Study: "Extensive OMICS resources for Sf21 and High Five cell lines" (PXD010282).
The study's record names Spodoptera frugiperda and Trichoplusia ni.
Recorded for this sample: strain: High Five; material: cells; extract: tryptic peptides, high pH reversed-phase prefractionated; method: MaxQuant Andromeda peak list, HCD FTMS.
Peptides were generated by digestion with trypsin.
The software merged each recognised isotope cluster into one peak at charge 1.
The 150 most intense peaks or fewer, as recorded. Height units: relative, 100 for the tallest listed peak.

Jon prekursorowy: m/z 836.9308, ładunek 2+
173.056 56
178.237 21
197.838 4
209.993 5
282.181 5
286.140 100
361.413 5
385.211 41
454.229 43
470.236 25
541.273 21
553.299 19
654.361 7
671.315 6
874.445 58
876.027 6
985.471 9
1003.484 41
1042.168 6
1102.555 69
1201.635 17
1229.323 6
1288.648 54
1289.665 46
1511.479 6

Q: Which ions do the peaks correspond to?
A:
470.236	y4
541.273	y5
654.361	y6
874.445	y8
1003.484	y9
1102.555	y10
1201.635	y11
1288.648	y12
173.056	b1
286.140	b2
385.211	b3
985.471	y9-H2O
454.229	b4-H2O
553.299	b5-H2O

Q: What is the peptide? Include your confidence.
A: [Carbamyl]-ELVSVVEGYLAHEGK, good, 90%

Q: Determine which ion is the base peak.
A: The annotation at m/z 286.140 is b2, which stands for the first 2 residues (EL), charge 1+.